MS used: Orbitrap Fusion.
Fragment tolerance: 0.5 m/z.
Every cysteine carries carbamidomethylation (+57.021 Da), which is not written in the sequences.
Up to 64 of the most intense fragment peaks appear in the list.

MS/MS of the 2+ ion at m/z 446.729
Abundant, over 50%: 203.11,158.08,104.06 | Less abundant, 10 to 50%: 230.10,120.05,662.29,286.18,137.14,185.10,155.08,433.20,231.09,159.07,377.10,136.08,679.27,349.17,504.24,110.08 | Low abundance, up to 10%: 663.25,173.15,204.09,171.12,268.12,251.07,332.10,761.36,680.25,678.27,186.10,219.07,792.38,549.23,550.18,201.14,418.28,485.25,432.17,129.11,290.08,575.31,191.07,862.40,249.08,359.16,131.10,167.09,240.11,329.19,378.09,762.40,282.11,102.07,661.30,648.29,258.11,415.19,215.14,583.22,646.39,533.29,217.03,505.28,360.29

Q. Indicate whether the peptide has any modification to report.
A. Yes. To report: a heavy SILAC label on K8.

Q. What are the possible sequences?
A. MVSAAFMK[+8.0142] - confident, 99%

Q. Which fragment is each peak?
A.
y1: 155.08
y2: 286.18
y3: 433.20
y4: 504.24
y5: 575.31
y6: 662.29
y7: 761.36
b2: 231.09
y1-H2O: 137.14
y2-H2O: 268.12
y3-H2O: 415.19
a2: 203.11
a3: 290.08
a5: 432.17
immonium F: 120.05
y4 13C: 505.28
y6 13C: 663.25
y7 13C: 762.40

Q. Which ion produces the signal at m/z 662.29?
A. Peak at m/z 662.29, assigned y6: the last 6 residues (SAAFMK), charge 1+.

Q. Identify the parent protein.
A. DNA replication licensing factor MCM3 (MCM3, P25205), residues 562 to 569.

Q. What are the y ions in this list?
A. y1, y2, y3, y4, y5, y6 and y7.

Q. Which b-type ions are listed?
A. b2.